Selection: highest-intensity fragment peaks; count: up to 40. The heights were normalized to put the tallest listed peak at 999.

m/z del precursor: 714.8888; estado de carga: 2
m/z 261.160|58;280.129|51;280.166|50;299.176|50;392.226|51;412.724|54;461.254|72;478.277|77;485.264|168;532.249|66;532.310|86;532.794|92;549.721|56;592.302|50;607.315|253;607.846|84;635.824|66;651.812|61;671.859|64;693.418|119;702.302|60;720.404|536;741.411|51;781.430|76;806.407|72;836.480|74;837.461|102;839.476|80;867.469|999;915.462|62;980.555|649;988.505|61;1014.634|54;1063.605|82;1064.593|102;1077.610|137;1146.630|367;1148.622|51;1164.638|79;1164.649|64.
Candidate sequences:
  NIIHELFLTTLD (80%)
  other (20%)
Precursor neutral mass: 1427.763 Da
Peak assignments:
m/z 261.160|58 <internal LF>;280.129|51 <?>;280.166|50 <?>;299.176|50 <?>;392.226|51 <?>;412.724|54 <?>;461.254|72 <b4-17>;478.277|77 <b4>;485.264|168 <?>;532.249|66 <?>;532.310|86 <?>;532.794|92 <b9-17^2+>;549.721|56 <?>;592.302|50 <?>;607.315|253 <b5>;607.846|84 <?>;635.824|66 <?>;651.812|61 <?>;671.859|64 <?>;693.418|119 <?>;702.302|60 <?>;720.404|536 <b6>;741.411|51 <?>;781.430|76 <?>;806.407|72 <?>;836.480|74 <?>;837.461|102 <?>;839.476|80 <a7>;867.469|999 <b7>;915.462|62 <?>;980.555|649 <b8>;988.505|61 <?>;1014.634|54 <?>;1063.605|82 <?>;1064.593|102 <?>;1077.610|137 <?>;1146.630|367 <?>;1148.622|51 <?>;1164.638|79 <b10-18>;1164.649|64 <?>.

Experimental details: Biological source: Mus musculus. Sample details: material: sperm from caudal epididymis; time: 8 weeks old; multiplexed genotypes: Tmem232 knockout and wild type. The digest was prepared with trypsin. Acquired on timsTOF Pro. Multiply charged fragments may be listed at their singly charged m/z, since the data were charge-deconvoluted.